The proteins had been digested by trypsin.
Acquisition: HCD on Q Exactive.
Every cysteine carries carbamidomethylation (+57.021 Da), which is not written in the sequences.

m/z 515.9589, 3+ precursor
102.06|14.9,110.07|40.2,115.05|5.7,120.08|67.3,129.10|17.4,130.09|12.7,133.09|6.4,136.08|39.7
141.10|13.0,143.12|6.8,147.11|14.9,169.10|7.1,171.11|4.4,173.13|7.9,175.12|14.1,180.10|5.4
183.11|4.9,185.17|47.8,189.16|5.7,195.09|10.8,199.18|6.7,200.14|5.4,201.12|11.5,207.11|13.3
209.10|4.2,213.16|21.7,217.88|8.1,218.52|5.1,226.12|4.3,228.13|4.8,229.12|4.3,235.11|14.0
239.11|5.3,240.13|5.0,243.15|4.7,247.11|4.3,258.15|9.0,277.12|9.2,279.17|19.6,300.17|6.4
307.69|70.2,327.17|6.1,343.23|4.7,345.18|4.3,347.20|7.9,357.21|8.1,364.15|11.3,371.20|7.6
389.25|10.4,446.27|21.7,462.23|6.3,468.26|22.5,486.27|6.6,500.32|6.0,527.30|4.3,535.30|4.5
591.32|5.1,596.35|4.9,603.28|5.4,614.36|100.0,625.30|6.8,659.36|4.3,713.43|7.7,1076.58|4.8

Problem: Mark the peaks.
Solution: y1 +K at 147.11 | y2 +K(gg) at 389.25 | y3 +G at 446.27 | y5 +PA at 614.36 | y5++ at 307.69 | y6 +V at 713.43 | y9 +SFE at 1076.58 | b2 +VL at 213.16 | b4 +SG at 357.21 | y1-H2O at 129.10 | y1-NH3 at 130.09 | y8-H2O++ at 486.27 | a2 at 185.17 | internal PA-CO at 141.10 | internal GI-CO at 143.12 | internal PA at 169.10 | internal GI at 171.11 | internal LS-CO at 173.13 | internal LS-H2O at 183.11 | internal LS at 201.12 | internal SF-CO at 207.11 | internal PAG at 226.12 | internal EV at 229.12 | internal SF at 235.11 | internal LSG-H2O at 240.13 | internal LSG at 258.15 | internal FE at 277.12 | internal GK(gg) at 300.17 | internal SGIS at 345.18 | internal SFE at 364.15 | internal AGK(gg) at 371.20 | internal PAGK(gg) at 468.26 | imm(E) at 102.06 | imm(F) at 120.08

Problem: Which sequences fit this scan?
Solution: {"VLSGISFEVPAGK(gg)K": "99%"}

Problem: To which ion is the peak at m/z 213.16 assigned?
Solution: The m/z 213.16 peak is b2, meaning the first 2 residues (VL), charge 1+.

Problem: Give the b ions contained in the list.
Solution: b2 and b4.